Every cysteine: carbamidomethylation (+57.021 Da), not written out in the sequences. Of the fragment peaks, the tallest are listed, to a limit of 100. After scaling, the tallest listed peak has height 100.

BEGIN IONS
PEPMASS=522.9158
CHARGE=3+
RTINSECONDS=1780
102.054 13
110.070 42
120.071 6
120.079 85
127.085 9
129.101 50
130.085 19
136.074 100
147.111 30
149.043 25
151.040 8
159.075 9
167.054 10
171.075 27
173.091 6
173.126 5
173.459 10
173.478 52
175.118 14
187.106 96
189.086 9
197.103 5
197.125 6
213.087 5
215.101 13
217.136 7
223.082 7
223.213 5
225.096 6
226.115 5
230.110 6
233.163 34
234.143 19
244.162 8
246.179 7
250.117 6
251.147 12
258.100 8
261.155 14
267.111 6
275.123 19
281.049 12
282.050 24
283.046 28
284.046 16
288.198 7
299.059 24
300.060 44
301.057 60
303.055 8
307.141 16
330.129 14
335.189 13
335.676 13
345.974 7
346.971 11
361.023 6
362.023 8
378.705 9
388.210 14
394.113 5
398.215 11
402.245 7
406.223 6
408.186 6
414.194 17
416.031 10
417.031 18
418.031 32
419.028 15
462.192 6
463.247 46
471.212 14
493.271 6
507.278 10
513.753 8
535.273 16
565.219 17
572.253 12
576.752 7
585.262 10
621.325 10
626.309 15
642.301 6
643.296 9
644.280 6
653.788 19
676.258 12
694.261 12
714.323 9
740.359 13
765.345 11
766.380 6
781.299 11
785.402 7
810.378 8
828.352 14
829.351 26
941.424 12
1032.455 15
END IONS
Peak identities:
147.111	y1
234.143	y2
335.189	y3
406.223	y4
463.247	y5
626.309	y6
1032.455	y9
585.262	y10(2+)
653.788	y11(2+)
261.155	b2
398.215	b3
535.273	b4
414.194	b6(2+)
941.424	b7
471.212	b7(2+)
129.101	y1-18
130.085	y1-17
576.752	y10-17(2+)
572.253	b9-18(2+)
233.163	a2
507.278	a4
230.110	GAT internal
102.054	imm E
110.070	imm H
120.079	imm F
136.074	imm Y
Peptide matches:
  FLHHYENYGATSK [99%]
Molecular formula: C72H99N19O21; Intensity explained: 38%; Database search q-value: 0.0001; Protein: Protein disulfide-isomerase A5 (ROHU_017027, A0A498NHN2); Residues: 231-243; Species: Labeo rohita

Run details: Organism of origin: Labeo rohita. Conditions of this sample: material: intestine tissue; treatment: vehicle (PBS injection); time: 48 hours post infection. Proteins were subjected to digestion with trypsin. Run on Orbitrap Fusion, fragmented with HCD.